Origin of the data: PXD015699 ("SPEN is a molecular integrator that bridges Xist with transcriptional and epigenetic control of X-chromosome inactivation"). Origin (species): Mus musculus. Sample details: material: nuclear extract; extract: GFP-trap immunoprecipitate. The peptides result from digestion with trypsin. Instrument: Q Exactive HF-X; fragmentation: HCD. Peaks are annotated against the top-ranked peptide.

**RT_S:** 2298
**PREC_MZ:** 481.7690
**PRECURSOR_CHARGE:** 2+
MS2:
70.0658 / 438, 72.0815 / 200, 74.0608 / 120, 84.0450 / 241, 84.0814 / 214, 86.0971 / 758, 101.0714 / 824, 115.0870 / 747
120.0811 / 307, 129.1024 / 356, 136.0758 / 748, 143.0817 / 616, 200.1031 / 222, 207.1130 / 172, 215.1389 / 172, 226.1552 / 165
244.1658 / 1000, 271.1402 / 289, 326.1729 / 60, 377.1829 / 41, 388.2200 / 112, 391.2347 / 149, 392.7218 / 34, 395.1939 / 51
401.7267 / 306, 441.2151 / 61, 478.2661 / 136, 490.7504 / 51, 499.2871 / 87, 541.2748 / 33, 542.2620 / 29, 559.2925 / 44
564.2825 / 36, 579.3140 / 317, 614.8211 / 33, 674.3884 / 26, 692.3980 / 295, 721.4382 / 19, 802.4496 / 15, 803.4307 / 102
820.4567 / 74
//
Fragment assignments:
- y2, 244.1658
- y3, 391.2347
- y4, 478.2661
- y5, 579.3140
- y6, 692.3980
- y7, 820.4567
- b2, 143.0817
- b3, 271.1402
- y1-H2O, 129.1024
- y2-H2O, 226.1552
- y6-H2O, 674.3884
- y7-H2O, 802.4496
- y7-NH3, 803.4307
- y7-H2O²⁺, 401.7267
- a2, 115.0870
- int(AQ), 200.1031
- int(LT), 215.1389
- P immonium, 70.0658
- T immonium, 74.0608
- Q-NH3 immonium, 84.0450
- K-NH3 immonium, 84.0814
- L/I immonium, 86.0971
- Q immonium, 101.0714
- F immonium, 120.0811
Matches:
#1 AAQLTSFPK (99%)
Mods: none
Elemental formula: C44H71N11O13
Precursor mass error: +0.2 ppm
Bond coverage: 6 of 8
From protein: Pogo transposable element with ZNF domain (Pogz, Q8BZH4)
Protein positions: 478-486
Organism: Mus musculus
Precursor neutral mass: 961.523 Da
Order not fixed by the main ion series: P8-K9